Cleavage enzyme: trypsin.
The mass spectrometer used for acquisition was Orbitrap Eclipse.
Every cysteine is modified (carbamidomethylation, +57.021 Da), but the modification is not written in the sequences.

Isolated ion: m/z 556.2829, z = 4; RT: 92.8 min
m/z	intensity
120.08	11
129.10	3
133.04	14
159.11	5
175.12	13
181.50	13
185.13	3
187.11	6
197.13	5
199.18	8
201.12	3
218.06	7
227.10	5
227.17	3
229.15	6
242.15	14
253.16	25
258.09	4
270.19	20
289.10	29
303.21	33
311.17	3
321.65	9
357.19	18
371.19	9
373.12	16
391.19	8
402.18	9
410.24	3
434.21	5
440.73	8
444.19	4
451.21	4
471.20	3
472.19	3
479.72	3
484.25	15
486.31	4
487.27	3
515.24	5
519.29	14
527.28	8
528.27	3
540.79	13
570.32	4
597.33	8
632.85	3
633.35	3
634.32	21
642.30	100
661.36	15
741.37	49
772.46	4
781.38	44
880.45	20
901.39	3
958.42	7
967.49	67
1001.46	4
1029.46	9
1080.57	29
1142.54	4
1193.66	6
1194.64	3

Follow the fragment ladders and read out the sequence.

At charge 4+, a precursor m/z of 556.2829 gives a neutral mass of 2221.102 Da.

Here is the y series, read from the C-terminus and starting from water plus a proton (19.018):
y1 175.12: +156.10 = R
y2 303.21: +128.09 = K
y4 519.29: +216.08 = a gap, perhaps D + T, or E + S
y5 634.32: +115.03 = D
y6 781.38: +147.06 = F
y7 880.45: +99.07 = V
y8 967.49: +87.04 = S
y9 1080.57: +113.08 = L/I
y10 1193.66: +113.09 = L/I
Gap from the last y ion to MH+: 1028.45 = a gap (residues unknown)

Stepping through the b ions from the N-terminus, beginning from a proton (1.007):
b2 270.19: +269.18 = a gap, perhaps L/I + R
b4 527.28: +257.09 = a gap, perhaps C(+57.02) + P, or E + Q
b5 642.30: +115.02 = D
b6 741.37: +99.07 = V
b7 901.39: +160.02 = C(+57.02)
b8 958.42: +57.03 = G
b9 1029.46: +71.04 = A
b10 1142.54: +113.08 = L/I

From these steps alone: [gap 269.18][gap 257.09]DVCGALLSVFD[gap 216.08]KR. Leu and Ile weigh the same, so both are written L.

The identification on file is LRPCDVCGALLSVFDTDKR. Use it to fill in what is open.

269.18: LR, 269.185 by calculation
257.09: PC[Carbamidomethyl], 257.083 by calculation
216.08: TD, 216.075 by calculation
Peptide mass: 2221.098 Da (calculated).

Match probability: 99%
Labelled peaks: 120.08 = F immonium, 133.04 = C(cam) immonium, 159.11 = internal SV-28, 175.12 = y_1, 185.13 = internal AL, 187.11 = internal SV, 199.18 = internal LL-28, 201.12 = internal LS, 218.06 = internal CG, 227.17 = internal LL, 242.15 = internal GAL, 253.16 = b_2-17, 258.09 = internal PC, 270.19 = b_2, 289.10 = internal CGA, 303.21 = y_2, 321.65 = b_5(2+), 371.19 = b_6(2+), 373.12 = internal PCD, 391.19 = y_6(2+), 402.18 = internal CGAL, 440.73 = y_7(2+), 451.21 = b_7(2+), 471.20 = b_8-17(2+), 472.19 = internal PCDV, 479.72 = b_8(2+), 484.25 = y_8(2+), 515.24 = b_9(2+), 519.29 = y_4, 527.28 = b_4, 540.79 = y_9(2+), 597.33 = y_10(2+), 632.85 = y_11(2+), 633.35 = y_11(2+) M+1, 634.32 = y_5, 642.30 = b_5, 661.36 = y_12(2+), 741.37 = b_6, 781.38 = y_6, 880.45 = y_7, 901.39 = b_7, 958.42 = b_8, 967.49 = y_8, 1001.46 = a_9, 1029.46 = b_9, 1080.57 = y_9, 1142.54 = b_10, 1193.66 = y_10